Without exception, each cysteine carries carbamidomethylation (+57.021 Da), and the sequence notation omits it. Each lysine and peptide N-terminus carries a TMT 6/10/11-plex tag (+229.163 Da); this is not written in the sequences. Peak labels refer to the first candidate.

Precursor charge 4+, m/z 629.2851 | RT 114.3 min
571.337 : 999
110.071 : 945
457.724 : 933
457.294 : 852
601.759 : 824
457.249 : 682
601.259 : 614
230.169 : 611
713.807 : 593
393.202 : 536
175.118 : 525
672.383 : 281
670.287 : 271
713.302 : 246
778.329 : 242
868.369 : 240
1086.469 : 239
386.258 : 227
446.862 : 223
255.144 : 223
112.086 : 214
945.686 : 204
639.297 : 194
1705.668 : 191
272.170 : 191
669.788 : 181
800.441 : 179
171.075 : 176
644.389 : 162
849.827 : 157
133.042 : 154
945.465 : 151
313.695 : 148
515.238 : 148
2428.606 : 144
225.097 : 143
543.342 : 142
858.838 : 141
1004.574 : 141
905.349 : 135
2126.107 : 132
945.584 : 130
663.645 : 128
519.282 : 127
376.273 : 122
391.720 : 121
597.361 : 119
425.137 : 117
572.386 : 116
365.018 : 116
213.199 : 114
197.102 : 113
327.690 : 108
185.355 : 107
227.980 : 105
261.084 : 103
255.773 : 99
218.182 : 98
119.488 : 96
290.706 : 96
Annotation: 175.118 y(1) +R; 272.170 y(2) +P; 457.249 y(4) +NA; 393.202 y(7)²⁺ +GRD; 457.724 y(8)²⁺ +E; 515.238 y(9)²⁺ +D; 601.259 y(11)²⁺ +GD; 669.788 y(12)²⁺ +H; 446.862 y(12)³⁺; 713.302 y(13)²⁺ +S; 386.258 b(2) +VG; 457.294 b(3) +A; 571.337 b(4) +N; 672.383 b(5) +T; 800.441 b(6) +Q; 255.144 y(2)-NH3; 543.342 a(4); 644.389 a(5); 197.102 internal SH-CO; 225.097 internal SH; 425.137 internal HGDD; 110.071 immonium H; 112.086 immonium R-NH3; 133.042 immonium C(cam); 230.169 intact tag; 601.759 y(11)²⁺ M+1; 670.287 y(12)²⁺ M+1
Interpretation: VGANTQCESHGDDEGRDNAPR
Confidence: 0.99
Could also be: none close
PTMs: only the fixed ones | Molecular formula: C95[13C]4H157N34[15N]O40S | Theoretical neutral mass: 2513.1152 Da | Mass error: -1.6 ppm | From protein: Uncharacterized protein (CHLRE_01g020650v5, A0A2K3E639) | Position in protein: 25-45 | Stretches of unproven order: V1-G2, C7-E8, G11-D12, G15-D17, N18-A19

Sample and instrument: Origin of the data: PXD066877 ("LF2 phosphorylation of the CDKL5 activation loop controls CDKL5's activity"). Sample origin: Chlamydomonas reinhardtii. Recorded for this sample: method: TMT 6-plex, Q Exactive Plus. Digest: trypsin. Fragmentation = HCD.